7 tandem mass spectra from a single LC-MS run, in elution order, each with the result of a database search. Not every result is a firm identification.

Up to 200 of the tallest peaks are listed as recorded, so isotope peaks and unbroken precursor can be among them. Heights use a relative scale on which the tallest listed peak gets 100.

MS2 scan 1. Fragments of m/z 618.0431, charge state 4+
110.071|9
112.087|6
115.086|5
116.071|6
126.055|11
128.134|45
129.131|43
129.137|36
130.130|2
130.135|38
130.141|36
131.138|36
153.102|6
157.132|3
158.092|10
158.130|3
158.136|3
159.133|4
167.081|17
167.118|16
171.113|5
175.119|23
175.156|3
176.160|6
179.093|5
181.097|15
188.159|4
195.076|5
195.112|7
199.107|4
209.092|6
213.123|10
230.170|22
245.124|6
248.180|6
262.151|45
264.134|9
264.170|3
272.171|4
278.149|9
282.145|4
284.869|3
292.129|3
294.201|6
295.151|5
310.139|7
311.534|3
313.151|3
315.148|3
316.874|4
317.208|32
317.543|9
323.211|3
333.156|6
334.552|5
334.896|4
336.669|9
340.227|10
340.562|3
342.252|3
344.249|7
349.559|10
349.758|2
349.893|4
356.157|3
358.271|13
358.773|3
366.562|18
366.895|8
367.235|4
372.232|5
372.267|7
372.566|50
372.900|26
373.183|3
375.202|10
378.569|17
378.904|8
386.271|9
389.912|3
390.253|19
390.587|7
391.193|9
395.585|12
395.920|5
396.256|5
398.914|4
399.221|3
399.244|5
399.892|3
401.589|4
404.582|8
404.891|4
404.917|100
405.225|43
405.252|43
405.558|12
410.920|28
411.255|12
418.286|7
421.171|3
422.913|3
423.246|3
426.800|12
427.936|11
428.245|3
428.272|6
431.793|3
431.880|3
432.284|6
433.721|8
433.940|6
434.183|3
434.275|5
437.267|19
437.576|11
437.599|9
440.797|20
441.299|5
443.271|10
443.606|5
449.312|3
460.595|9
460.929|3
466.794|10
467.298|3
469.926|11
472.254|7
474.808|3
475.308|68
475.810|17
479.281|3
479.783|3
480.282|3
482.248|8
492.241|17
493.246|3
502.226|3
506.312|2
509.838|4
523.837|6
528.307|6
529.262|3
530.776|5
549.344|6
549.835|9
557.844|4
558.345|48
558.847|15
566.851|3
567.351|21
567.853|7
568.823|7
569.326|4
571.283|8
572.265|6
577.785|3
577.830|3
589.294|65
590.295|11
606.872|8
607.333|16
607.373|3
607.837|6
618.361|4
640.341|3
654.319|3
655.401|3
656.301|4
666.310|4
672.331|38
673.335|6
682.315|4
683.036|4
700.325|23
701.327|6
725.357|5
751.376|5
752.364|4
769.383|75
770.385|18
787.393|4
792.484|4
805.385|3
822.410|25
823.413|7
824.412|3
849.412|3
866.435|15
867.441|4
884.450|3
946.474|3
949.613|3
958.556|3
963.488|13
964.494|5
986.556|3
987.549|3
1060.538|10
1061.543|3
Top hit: (tmt)-RK(tmt)HS(ph)PS(ph)PPPPT(ph)PTESR
Probability correct: 0.99
Other contenders: -
Theoretical neutral mass: 2468.1421 Da | Bond coverage: 9 of 15 | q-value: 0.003 | Observed mass: 2468.143 Da
Identified fragments:
H immonium 110.071
R-NH3 immonium 112.087
reporter 128.134
reporter 129.131
reporter 129.137
reporter 130.130
reporter 130.135
reporter 130.141
reporter 131.138
y1-NH3 158.092
y1 175.119
tag ion 230.170
y2-NH3 245.124
y2 262.151
b3+++ 294.201
y5++ 295.151
y6-H3PO4++ 336.669
b2++ 372.267
y3-H2O 373.183
b1 386.271
y3 391.193
b3-H2O++ 431.793
b3-NH3++ 432.284
y8-H3PO4++ 433.721
y7++ 434.183
b3++ 440.797
b3++ iso1 441.299
b4-H3PO4++ 475.308
b4-H3PO4++ iso1 475.810
y9-H3PO4++ 482.248
y4 492.241
y4 iso1 493.246
b5-H3PO4++ 523.837
y10-H3PO4++ 530.776
y5-H2O 571.283
y5-NH3 572.265
y5 589.294
y5 iso1 590.295
b6-H3PO4++ 607.333
b6-H3PO4++ iso1 607.837
y6-H3PO4 672.331
y6-H3PO4 iso1 673.335
y7-H3PO4 769.383
y7-H3PO4 iso1 770.385
y8-H3PO4 866.435
y8-H3PO4 iso1 867.441
b4-H3PO4 949.613
y9-H3PO4 963.488
y9-H3PO4 iso1 964.494
y10-H3PO4 1060.538
y10-H3PO4 iso1 1061.543

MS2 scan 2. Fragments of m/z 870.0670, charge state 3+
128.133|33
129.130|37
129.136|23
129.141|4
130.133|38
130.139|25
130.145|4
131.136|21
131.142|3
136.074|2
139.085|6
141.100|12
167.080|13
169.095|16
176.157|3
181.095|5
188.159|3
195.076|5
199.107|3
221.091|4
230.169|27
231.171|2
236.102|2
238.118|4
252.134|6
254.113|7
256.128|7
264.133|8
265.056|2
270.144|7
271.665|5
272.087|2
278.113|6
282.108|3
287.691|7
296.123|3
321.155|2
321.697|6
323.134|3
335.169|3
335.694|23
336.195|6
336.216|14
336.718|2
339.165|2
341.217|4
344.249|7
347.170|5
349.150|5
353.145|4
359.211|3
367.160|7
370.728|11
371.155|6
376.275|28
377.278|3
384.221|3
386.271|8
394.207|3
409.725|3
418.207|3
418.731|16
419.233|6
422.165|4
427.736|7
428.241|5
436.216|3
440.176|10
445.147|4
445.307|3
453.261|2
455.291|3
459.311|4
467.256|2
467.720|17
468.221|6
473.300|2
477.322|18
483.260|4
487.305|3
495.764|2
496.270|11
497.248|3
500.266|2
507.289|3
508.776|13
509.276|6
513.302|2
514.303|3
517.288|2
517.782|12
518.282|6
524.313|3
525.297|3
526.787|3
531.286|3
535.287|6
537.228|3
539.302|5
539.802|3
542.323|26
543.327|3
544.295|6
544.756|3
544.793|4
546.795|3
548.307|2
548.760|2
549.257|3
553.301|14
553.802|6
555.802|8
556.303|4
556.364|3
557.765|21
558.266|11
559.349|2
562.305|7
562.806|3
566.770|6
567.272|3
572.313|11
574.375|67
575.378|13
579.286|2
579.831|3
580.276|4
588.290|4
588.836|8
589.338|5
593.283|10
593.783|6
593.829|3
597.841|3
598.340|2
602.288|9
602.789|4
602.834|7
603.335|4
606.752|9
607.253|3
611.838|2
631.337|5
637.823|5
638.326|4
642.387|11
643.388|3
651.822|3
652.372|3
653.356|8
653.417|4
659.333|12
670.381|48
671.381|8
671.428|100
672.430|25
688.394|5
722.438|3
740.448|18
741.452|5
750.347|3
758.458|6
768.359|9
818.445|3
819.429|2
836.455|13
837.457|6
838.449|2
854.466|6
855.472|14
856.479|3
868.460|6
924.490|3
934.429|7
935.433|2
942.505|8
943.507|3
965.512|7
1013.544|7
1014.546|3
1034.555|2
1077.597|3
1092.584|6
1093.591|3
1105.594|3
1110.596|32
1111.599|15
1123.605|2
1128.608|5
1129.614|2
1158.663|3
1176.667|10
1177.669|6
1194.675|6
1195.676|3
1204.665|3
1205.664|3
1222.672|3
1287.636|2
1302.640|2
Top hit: (tmt)-RSS(ph)QPS(ph)PTAVPASDS(ph)PPTK(tmt)
Probability correct: 0.30
Other contenders: (tmt)-RSS(ph)QPSPT(ph)AVPASDS(ph)PPTK(tmt), probability 0.30; (tmt)-RS(ph)SQPS(ph)PTAVPASDS(ph)PPTK(tmt), probability 0.20; (tmt)-RS(ph)SQPSPT(ph)AVPASDS(ph)PPTK(tmt), probability 0.15
Localization is not certain.
Observed mass: 2607.179 Da
Identified fragments under the best match:
reporter 128.133
reporter 129.130
reporter 129.136
reporter 129.141
reporter 130.133
reporter 130.139
reporter 130.145
reporter 131.136
reporter 131.142
int. PA-CO 141.100
int. PA 169.095
int. PT-H2O 181.095
int. PT 199.107
tag ion 230.169
tag ion iso1 231.171
int. PAS-H2O 238.118
int. PTA-H2O 252.134
int. PAS 256.128
int. PS(ph) 265.056
int. PTA 270.144
b3-H3PO4++ 271.665
y3++ 287.691
b4-H3PO4++ 335.694
b4-H3PO4++ iso1 336.195
y4++ 336.216
y4++ iso1 336.718
y5-H3PO4++ 370.728
int. PASD 371.155
y1 376.275
y1 iso1 377.278
b5-H3PO4++ 384.221
b1 386.271
a2 445.307
b2-H2O 455.291
y2-H2O 459.311
b6-H3PO4++ 467.720
b6-H3PO4++ iso1 468.221
b2 473.300
y2 477.322
b3-H3PO4 542.323
b3-H3PO4 iso1 543.327
y9-H3PO4++ 555.802
y9-H3PO4++ iso1 556.303
y3-H2O 556.364
b8-H3PO4++ 566.770
b8-H3PO4++ iso1 567.272
y3 574.375
y3 iso1 575.378
b9-H3PO4++ 602.288
b9-H3PO4++ iso1 602.789
b8-H2O++ 606.752
b8-H2O++ iso1 607.253
b10-H3PO4++ 651.822
y4-H2O 653.417
b4-H3PO4 670.381
b4-H3PO4 iso1 671.381
y4 671.428
y4 iso1 672.430
y5-H3PO4 740.448
y5-H3PO4 iso1 741.452
b4-H2O 750.347
b4 768.359
y6-H3PO4 855.472
y6-H3PO4 iso1 856.479
b6-H3PO4 934.429
b6-H3PO4 iso1 935.433
y7-H3PO4 942.505
y7-H3PO4 iso1 943.507
y8-H3PO4 1013.544
y8-H3PO4 iso1 1014.546
y9-H3PO4 1110.596
y9-H3PO4 iso1 1111.599
b10-H3PO4 1302.640

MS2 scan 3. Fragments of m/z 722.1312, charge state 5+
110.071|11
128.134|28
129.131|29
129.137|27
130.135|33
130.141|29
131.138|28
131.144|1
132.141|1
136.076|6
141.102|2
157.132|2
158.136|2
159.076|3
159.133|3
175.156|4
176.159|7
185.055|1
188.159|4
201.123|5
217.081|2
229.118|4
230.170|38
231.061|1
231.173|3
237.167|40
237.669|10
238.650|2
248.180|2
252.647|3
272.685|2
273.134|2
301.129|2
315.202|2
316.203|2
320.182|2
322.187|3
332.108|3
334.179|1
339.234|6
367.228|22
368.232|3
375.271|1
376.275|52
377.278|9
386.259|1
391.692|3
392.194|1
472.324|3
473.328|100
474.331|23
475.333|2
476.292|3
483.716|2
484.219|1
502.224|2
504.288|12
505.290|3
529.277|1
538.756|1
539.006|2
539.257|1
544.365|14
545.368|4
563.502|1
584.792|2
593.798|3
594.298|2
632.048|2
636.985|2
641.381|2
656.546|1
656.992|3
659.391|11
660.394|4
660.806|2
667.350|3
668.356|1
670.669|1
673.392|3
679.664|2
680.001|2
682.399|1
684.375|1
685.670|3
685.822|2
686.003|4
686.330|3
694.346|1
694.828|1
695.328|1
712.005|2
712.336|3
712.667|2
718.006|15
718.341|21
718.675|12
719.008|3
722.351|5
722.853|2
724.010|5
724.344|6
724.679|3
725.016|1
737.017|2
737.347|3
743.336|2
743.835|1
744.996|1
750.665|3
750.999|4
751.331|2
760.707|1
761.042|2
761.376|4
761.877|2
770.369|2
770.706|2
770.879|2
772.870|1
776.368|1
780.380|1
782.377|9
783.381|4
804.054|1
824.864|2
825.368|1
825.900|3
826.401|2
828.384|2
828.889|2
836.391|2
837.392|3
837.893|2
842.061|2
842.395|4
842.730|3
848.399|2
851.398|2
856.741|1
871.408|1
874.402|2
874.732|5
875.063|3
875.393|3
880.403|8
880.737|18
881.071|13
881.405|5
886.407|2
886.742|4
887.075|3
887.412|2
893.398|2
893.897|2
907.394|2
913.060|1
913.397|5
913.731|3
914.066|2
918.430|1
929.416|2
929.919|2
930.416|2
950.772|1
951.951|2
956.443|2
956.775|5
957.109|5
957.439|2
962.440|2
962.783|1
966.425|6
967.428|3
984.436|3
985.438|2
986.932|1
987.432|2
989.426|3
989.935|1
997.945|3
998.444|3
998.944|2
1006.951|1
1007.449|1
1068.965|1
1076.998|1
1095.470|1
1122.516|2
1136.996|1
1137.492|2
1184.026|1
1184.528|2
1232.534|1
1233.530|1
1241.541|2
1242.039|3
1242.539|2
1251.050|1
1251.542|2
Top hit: (tmt)-HHYDS(ph)DEK(tmt)S(ph)ETRENGVTDDLDAPK(tmt) via the M+1 peak
Probability correct: 0.15
Other contenders: (tmt)-HHYDS(ph)DEK(tmt)SETRENGVT(ph)DDLDAPK(tmt) via the M+1 peak, probability 0.15; (tmt)-HHYDSDEK(tmt)S(ph)ET(ph)REN(deam)GVTDDLDAPK(tmt), probability 0.15; (tmt)-HHYDS(ph)DEK(tmt)SET(ph)RENGVTDDLDAPK(tmt) via the M+1 peak, probability 0.15
Observed mass: 3605.620 Da (M+1 peak)
Identified fragments under the best match:
H immonium 110.071
reporter 128.134
reporter 129.131
reporter 129.137
reporter 130.135
reporter 130.141
reporter 131.138
reporter 131.144
reporter iso1 132.141
Y immonium 136.076
int. VT 201.123
int. TD 217.081
int. DL 229.118
tag ion 230.170
int. DD 231.061
tag ion iso1 231.173
y2++ 237.167
y2++ iso1 237.669
b2++ 252.647
y3++ 272.685
int. HY-CO 273.134
int. HY 301.129
int. TDD 332.108
b3++ 334.179
a1 339.234
b1 367.228
b1 iso1 368.232
y1 376.275
y1 iso1 377.278
b4++ 391.692
b4++ iso1 392.194
y2 473.328
y2 iso1 474.331
y2 iso2 475.333
a2 476.292
b6-H3PO4++ 483.716
b6-H3PO4++ iso1 484.219
b2 504.288
b2 iso1 505.290
y3 544.365
y3 iso1 545.368
y4-H2O 641.381
y4 659.391
y4 iso1 660.394
b3 667.350
b3 iso1 668.356
b4 782.377
b4 iso1 783.381
b5-H3PO4 851.398
b6-H3PO4 966.425
b6-H3PO4 iso1 967.428
b7-H3PO4 1095.470

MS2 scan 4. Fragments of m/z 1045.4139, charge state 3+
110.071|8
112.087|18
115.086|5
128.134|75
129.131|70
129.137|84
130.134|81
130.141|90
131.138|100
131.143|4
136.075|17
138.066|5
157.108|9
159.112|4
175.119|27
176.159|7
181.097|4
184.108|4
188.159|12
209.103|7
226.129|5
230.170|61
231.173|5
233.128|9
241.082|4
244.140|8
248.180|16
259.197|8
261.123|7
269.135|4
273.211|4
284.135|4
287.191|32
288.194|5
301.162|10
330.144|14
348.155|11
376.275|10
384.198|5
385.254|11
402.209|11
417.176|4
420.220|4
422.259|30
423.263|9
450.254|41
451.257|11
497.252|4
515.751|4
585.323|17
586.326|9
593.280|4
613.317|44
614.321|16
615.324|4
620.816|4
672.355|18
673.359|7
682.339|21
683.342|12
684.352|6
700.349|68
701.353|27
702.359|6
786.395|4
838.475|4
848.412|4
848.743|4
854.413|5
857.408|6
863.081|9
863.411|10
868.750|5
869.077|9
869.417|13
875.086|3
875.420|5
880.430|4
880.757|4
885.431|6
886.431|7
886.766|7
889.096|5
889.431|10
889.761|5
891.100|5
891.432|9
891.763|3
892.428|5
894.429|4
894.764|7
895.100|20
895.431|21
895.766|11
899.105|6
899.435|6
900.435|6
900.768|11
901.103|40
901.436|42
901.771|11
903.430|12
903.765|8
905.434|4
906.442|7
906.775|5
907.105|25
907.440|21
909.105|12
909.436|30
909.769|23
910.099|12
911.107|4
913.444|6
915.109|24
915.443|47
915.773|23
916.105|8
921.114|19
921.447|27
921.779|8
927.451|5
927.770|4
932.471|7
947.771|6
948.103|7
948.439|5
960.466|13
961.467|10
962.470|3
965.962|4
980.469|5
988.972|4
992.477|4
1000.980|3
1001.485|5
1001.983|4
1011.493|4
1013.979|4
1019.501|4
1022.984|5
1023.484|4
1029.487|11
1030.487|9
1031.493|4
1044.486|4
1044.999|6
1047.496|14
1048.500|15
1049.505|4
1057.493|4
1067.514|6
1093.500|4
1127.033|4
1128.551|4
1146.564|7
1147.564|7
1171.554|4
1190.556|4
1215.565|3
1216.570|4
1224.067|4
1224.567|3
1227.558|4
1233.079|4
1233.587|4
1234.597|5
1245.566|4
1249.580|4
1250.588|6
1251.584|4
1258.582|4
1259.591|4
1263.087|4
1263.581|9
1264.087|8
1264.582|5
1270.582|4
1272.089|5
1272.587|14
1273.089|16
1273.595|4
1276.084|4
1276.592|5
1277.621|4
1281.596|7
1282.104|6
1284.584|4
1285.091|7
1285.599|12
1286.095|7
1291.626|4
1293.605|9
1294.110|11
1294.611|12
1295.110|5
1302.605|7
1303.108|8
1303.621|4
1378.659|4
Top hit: (tmt)-GYYSPYSVSGS(ph)GS(ph)TAGSRT(ph)GSRTGS(ph)R
Probability correct: 0.30
Other contenders: (tmt)-GYYSPYSVSGS(ph)GST(ph)AGSRT(ph)GSRTGS(ph)R, probability 0.20; (tmt)-GYYSPYSVSGS(ph)GS(ph)T(ph)AGSRTGSRTGS(ph)R, probability 0.15; (tmt)-GYYSPYSVSGSGS(ph)T(ph)AGSRT(ph)GSRTGS(ph)R, probability 0.15
Localization is not certain.
Observed mass: 3133.220 Da
Identified fragments under the best match:
R-NH3 immonium 112.087
reporter 128.134
reporter 129.131
reporter 129.137
reporter 130.134
reporter 130.141
reporter 131.138
reporter 131.143
Y immonium 136.075
y1-H2O 157.108
y1 175.119
tag ion 230.170
tag ion iso1 231.173
y2-H3PO4 244.140
a1 259.197
b1 287.191
b1 iso1 288.194
y3-H3PO4 301.162
int. YSP-H2O 330.144
int. YSP 348.155
y4-H3PO4 402.209
a2 422.259
a2 iso1 423.263
b2 450.254
b2 iso1 451.257
a3 585.323
a3 iso1 586.326
b3 613.317
b3 iso1 614.321
b3 iso2 615.324
a4 672.355
a4 iso1 673.359
b4-H2O 682.339
b4-H2O iso1 683.342
b4 700.349
b4 iso1 701.353
b4 iso2 702.359
a6 932.471
b6 960.466
b6 iso1 961.467
b6 iso2 962.470
a7 1019.501
b7-H2O 1029.487
b7-H2O iso1 1030.487
b7-H2O iso2 1031.493
b7 1047.496
b7 iso1 1048.500
b7 iso2 1049.505
b8-H2O 1128.551
b8 1146.564
b8 iso1 1147.564

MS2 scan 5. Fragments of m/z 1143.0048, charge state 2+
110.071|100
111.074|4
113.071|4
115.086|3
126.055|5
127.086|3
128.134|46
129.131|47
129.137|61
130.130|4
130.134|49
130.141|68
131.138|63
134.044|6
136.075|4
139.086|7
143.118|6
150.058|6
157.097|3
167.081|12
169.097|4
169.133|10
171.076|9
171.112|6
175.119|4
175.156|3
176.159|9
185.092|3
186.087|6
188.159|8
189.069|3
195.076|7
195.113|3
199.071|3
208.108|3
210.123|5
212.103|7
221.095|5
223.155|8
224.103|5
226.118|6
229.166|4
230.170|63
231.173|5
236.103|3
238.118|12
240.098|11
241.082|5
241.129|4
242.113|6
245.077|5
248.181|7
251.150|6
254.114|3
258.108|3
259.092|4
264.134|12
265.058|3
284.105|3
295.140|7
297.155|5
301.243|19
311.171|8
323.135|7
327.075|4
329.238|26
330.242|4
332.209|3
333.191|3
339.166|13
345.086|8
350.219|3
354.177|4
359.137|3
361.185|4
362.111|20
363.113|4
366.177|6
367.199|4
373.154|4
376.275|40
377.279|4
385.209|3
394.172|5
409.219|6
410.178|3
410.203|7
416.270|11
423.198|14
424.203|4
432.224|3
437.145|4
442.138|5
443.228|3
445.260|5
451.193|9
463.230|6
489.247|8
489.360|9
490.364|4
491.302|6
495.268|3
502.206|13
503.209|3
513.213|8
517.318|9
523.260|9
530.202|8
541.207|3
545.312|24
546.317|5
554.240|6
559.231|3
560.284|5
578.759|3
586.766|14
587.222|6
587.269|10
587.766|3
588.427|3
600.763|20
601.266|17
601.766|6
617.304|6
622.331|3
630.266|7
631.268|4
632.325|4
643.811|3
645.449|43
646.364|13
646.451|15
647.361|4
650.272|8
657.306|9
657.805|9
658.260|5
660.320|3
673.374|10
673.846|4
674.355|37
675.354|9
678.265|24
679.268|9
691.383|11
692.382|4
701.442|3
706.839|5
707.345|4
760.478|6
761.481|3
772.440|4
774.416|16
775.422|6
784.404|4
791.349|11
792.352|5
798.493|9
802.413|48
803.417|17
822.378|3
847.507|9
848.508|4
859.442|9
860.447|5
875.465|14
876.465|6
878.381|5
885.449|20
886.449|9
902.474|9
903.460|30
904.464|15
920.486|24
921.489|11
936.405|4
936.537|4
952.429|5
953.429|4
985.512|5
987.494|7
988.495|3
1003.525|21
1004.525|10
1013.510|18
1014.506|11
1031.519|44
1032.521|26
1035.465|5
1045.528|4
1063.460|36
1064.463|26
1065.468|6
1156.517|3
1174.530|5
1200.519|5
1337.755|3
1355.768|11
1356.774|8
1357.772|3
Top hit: (tmt)-VSEEQTQPPS(ph)PAGAGMSTAM
Probability correct: 0.70
Other contenders: (tmt)-VSEEQTQPPSPAGAGMS(ph)TAM, probability 0.10
Localization is not certain.
Observed mass: 2283.995 Da
Identified fragments under the best match:
reporter 128.134
reporter 129.131
reporter 129.137
reporter 130.130
reporter 130.134
reporter 130.141
reporter 131.138
y1 150.058
int. GAG 186.087
y2 221.095
int. PAG 226.118
tag ion 230.170
tag ion iso1 231.173
int. PAGA 297.155
a1 301.243
b1 329.238
b1 iso1 330.242
int. PAGAG 354.177
int. PPS(ph) 362.111
int. PPS(ph) iso1 363.113
b2 416.270
a3 517.318
int. PPS(ph)PA 530.202
b3 545.312
b3 iso1 546.317
int. PPS(ph)PAG 587.222
a4 646.364
a4 iso1 647.361
b4 674.355
b4 iso1 675.354
a5 774.416
a5 iso1 775.422
b5-H2O 784.404
b5 802.413
b5 iso1 803.417
a6 875.465
a6 iso1 876.465
b6-H2O 885.449
b6-H2O iso1 886.449
b6 903.460
b6 iso1 904.464
a7 1003.525
a7 iso1 1004.525
b7-H2O 1013.510
b7-H2O iso1 1014.506
b7 1031.519
b7 iso1 1032.521
y13-H3PO4 1156.517

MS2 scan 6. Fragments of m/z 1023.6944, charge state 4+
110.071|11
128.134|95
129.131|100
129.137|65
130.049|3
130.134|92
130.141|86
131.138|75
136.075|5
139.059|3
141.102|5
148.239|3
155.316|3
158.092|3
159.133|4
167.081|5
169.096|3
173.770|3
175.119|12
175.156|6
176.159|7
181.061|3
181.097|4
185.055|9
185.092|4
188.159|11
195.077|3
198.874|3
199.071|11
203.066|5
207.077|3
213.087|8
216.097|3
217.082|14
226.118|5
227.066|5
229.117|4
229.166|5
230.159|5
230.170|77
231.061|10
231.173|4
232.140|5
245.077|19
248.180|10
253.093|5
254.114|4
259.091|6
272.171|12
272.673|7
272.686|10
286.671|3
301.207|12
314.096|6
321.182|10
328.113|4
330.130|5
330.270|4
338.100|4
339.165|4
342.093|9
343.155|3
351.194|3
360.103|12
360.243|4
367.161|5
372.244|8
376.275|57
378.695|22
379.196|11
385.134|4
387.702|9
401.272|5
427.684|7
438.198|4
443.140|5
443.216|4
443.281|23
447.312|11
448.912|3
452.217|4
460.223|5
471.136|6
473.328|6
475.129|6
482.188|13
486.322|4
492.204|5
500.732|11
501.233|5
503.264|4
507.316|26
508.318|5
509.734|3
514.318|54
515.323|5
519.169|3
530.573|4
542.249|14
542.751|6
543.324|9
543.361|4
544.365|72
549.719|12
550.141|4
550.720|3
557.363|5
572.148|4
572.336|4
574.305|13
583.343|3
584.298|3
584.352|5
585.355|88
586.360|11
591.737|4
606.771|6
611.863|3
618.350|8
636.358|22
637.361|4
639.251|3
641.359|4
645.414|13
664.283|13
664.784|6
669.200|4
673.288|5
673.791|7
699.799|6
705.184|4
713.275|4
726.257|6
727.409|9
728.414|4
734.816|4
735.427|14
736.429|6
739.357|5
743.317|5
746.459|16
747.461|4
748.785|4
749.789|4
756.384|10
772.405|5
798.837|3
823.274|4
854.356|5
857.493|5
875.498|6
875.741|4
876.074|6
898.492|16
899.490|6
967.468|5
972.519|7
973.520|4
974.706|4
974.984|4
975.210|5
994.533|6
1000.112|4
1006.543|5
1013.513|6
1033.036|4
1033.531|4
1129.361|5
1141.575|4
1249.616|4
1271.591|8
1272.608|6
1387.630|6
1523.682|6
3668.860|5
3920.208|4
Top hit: (tmt)-GRES(ph)DEDTEDAS(ph)ETDLAK(tmt)HDEEDYVEMK(tmt) via the M+1 peak
Probability correct: 0.45
Other contenders: (tmt)-GRES(ph)DEDTEDASET(ph)DLAK(tmt)HDEEDYVEMK(tmt) via the M+1 peak, probability 0.25; (tmt)-GRES(ph)DEDT(ph)EDASETDLAK(tmt)HDEEDYVEMK(tmt) via the M+1 peak, probability 0.20
Localization is not certain.
Observed mass: 4090.748 Da (M+1 peak)
Identified fragments under the best match:
H immonium 110.071
reporter 128.134
reporter 129.131
reporter 129.137
reporter 130.134
reporter 130.141
reporter 131.138
Y immonium 136.075
tag ion 230.170
tag ion iso1 231.173
b3++ 286.671
b4-H3PO4++ 321.182
int. DED-H2O 342.093
int. DED 360.103
y1 376.275
b5-H3PO4++ 378.695
b5-H3PO4++ iso1 379.196
b5++ 427.684
b6-H3PO4++ 443.216
b6++ 492.204
b7-H3PO4++ 500.732
b7-H3PO4++ iso1 501.233
y2 507.316
y2 iso1 508.318
b7++ 549.719
b3 572.336
b8-NH3++ 591.737
y3-H2O 618.350
y3 636.358
y3 iso1 637.361
b4-H3PO4 641.359
b10-H3PO4++ 673.288
b10-H3PO4++ iso1 673.791
b10-H2O++ 713.275
y4 735.427
y4 iso1 736.429
b11-H2O++ 748.785
b5-H3PO4 756.384
b5 854.356
y5 898.492
y5 iso1 899.490
y6 1013.513
y13++ 1033.036
y13++ iso1 1033.531
y8 1271.591
y10 1523.682

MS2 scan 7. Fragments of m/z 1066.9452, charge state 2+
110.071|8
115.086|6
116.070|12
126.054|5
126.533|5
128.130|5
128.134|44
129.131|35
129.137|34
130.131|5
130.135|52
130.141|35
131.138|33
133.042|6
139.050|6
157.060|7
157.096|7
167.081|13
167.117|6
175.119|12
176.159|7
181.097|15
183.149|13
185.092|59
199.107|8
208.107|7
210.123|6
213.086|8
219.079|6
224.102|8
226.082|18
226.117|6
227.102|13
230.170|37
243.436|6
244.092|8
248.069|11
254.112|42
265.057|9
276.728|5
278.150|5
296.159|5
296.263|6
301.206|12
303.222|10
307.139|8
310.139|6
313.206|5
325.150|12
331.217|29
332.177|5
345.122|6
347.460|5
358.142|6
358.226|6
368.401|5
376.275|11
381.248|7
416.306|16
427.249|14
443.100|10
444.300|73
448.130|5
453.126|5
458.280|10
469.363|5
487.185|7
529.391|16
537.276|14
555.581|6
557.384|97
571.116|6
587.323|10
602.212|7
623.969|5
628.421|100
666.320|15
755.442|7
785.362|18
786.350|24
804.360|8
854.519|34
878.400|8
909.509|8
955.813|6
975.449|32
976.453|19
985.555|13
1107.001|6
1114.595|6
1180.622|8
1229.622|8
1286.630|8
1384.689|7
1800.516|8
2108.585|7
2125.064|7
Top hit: (tmt)-TLLAPEMEDNEMSC(cam)S(ph)P
Probability correct: 0.95
Other contenders: -
Theoretical neutral mass: 2131.8716 Da | Bond coverage: 10 of 15 | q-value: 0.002 | Observed mass: 2131.876 Da
Identified fragments:
y1 116.070
reporter 128.130
reporter 128.134
reporter 129.131
reporter 129.137
reporter 130.131
reporter 130.135
reporter 130.141
reporter 131.138
C(cam) immonium 133.042
y2-H3PO4 185.092
int. PE-CO 199.107
int. MS 219.079
int. NE-H2O 226.082
int. PE 227.102
tag ion 230.170
int. NE 244.092
int. SC(cam) 248.069
y2-H2O 265.057
a1 303.222
b1 331.217
y3-H3PO4 345.122
int. PEM 358.142
a2 416.306
y3 443.100
b2 444.300
int. PEME 487.185
a3 529.391
b3 557.384
int. PEMED 602.212
b4 628.421
b6 854.519
b7 985.555
b8 1114.595
b9 1229.622

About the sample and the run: The sample was taken from Homo sapiens. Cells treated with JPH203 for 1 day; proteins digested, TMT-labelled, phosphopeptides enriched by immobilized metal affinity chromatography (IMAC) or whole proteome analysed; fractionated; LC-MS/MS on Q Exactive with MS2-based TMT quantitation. Conditions of this sample: strain: KKU-213; material: biliary tract cancer cells; extract: IMAC phosphopeptide enrichment. Digested with trypsin. MS used: Q Exactive.